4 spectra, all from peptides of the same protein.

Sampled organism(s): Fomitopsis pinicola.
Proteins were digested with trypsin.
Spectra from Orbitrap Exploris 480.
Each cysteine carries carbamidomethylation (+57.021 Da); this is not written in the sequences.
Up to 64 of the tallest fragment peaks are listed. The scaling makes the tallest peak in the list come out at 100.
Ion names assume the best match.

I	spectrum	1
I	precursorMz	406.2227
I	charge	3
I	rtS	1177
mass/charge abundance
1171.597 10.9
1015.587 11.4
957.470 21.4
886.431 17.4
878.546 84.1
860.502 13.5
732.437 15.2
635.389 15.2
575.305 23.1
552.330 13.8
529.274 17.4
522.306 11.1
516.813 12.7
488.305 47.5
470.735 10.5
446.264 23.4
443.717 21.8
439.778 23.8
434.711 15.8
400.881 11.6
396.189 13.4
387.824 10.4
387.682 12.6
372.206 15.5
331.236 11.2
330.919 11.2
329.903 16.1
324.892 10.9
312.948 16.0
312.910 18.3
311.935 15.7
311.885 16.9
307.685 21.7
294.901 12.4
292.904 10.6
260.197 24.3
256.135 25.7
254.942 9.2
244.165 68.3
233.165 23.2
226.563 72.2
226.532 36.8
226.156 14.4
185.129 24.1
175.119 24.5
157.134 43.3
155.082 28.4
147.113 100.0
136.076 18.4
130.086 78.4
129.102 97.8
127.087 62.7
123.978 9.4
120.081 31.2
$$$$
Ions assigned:
147.11 y1
260.20 y2
331.24 y3
446.26 y4
575.31 y5
529.27 b4
886.43 b7
443.72 b7^2
957.47 b8
129.10 y1-H2O
130.09 y1-NH3
256.14 b4-H2O^2
434.71 b7-H2O^2
Top hit: ERKDLEDALK
Reliability: 99%

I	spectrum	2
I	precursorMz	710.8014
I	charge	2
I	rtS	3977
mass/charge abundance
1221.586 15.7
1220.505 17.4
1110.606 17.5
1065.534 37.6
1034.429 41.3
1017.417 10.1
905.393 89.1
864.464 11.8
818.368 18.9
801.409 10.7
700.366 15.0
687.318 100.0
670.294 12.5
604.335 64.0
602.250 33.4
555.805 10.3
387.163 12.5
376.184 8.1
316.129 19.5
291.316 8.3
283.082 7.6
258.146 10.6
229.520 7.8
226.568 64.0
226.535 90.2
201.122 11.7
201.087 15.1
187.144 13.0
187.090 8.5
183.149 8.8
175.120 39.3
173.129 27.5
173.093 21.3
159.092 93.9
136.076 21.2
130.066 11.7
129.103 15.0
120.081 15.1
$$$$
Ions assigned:
175.12 y1
687.32 y5
818.37 y6
905.39 y7
1034.43 y8
1220.51 y9
201.09 b2
387.16 b3
1017.42 b8
670.29 y5-NH3
602.25 y9-NH3^2
173.09 a2
316.13 internal EW
159.09 Imm-W
Top hit: AEWESMPWNDR
Reliability: 98%

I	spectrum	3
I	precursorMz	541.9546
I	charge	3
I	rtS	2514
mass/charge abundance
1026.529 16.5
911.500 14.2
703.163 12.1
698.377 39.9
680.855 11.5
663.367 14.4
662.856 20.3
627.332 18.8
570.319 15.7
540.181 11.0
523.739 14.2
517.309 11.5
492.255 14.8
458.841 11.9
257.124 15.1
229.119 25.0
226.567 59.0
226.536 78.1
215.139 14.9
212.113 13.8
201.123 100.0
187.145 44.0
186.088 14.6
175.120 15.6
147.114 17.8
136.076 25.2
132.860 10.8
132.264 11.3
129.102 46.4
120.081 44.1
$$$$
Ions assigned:
175.12 y1
492.26 y4
911.50 y7
1026.53 y8
570.32 y9^2
627.33 y10^2
662.86 y11^2
698.38 y12^2
229.12 b2
201.12 a2
186.09 internal AN
257.12 internal AAN
136.08 Imm-Y
Top hit: DIAANLDKYKGYPR
Reliability: 99%

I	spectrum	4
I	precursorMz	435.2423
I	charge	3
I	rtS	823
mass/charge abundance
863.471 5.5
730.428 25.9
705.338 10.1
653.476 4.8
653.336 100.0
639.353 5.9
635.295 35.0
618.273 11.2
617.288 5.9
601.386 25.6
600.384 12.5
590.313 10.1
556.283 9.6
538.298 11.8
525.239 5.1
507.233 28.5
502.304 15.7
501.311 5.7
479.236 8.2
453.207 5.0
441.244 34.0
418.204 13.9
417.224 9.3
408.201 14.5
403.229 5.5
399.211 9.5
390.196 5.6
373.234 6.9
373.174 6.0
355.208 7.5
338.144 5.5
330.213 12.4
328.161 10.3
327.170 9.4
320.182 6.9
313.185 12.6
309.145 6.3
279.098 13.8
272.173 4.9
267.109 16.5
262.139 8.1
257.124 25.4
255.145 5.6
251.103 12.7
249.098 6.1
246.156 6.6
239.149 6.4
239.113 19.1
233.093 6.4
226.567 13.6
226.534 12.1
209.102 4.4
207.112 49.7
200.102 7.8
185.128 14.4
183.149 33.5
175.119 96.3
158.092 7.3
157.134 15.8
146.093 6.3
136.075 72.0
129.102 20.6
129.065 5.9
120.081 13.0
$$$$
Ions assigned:
355.21 y3
556.28 y5
653.34 y6
327.17 y6^2
863.47 y8
185.13 b2
313.19 b3
441.24 b4
538.30 b5
129.10 y1-H2O
730.43 b7-H2O
157.13 a2
328.16 internal AQQ
507.23 internal PSNHA
Top hit: LAQQPIPSNHAK
Reliability: 99%

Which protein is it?
Multifunctional fusion protein (FOMPIDRAFT_1060130, S8E819, Fomitopsis schrenkii).

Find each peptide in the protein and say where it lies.
ERKDLEDALK (28-37), LAQQPIPSNHAK (61-72), AEWESMPWNDR (97-107), DIAANLDKYKGYPR (281-294).

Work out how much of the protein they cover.
Coverage by residue: 47 of 547 (9%).